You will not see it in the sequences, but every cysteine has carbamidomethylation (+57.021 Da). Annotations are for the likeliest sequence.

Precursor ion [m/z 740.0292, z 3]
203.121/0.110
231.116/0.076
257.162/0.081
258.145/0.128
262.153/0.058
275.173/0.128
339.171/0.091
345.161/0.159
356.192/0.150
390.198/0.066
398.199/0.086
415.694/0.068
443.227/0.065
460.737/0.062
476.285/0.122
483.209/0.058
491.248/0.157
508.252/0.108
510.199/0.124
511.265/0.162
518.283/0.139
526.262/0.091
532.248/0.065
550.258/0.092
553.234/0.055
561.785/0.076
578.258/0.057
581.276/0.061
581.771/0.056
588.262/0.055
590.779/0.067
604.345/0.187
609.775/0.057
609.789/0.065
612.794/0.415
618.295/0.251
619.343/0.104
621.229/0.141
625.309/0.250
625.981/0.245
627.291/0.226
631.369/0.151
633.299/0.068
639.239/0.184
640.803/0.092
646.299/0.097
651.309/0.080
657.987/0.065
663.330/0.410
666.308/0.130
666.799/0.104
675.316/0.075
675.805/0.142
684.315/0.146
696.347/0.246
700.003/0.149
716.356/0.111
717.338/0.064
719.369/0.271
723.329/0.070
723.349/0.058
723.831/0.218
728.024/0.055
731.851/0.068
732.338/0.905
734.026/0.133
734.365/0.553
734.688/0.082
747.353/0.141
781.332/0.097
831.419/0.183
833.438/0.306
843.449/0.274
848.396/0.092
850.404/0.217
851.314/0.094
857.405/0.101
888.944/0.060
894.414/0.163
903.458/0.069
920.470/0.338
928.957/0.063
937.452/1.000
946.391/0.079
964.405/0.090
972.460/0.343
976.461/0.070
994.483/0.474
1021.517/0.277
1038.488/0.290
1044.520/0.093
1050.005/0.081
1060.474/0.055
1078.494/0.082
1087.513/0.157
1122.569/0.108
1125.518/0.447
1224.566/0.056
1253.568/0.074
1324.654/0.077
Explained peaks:
937.45	y(17)++
734.37	y(6)
994.48	y(18)++
663.33	y(18)+++
972.46	b(18)++
833.44	y(7)
719.37	y(13)++
625.31	y(17)+++
696.35	y(19)+++
831.42	y(15)++
345.16	b(3)
491.25	y(4)
684.32	b(13)-H2O++
734.03	precursor-H2O+++
258.15	y(2)-NH3
275.17	y(2)
716.36	y(6)-H2O
203.12	a(2)
619.34	y(5)
781.33	b(7)
257.16	y(2)-H2O
231.12	b(2)
390.20	y(3)
717.34	y(6)-NH3
928.96	y(17)-NH3++
888.94	y(16)++
Peptide call: MVNPDHSVTTTTTVDKTDQK
Probability correct: 0.99
PTMs: none; Molecular formula: C91H152N26O36S; Precursor mass error: +3.4 ppm; Explained intensity: 37%; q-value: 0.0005; Observed mass: 2217.066 Da; Order not fixed by the main ion series: H6-S7, V8-T13, Q19-K20

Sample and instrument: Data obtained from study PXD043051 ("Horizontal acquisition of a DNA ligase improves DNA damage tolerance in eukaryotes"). Sample from Adineta vaga. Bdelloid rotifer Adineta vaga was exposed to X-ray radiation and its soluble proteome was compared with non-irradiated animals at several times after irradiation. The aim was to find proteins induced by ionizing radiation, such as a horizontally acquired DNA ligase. Conditions of this sample: material: whole animal soluble protein extract. Protein digestion was performed with trypsin. Acquisition was done on timsTOF Pro.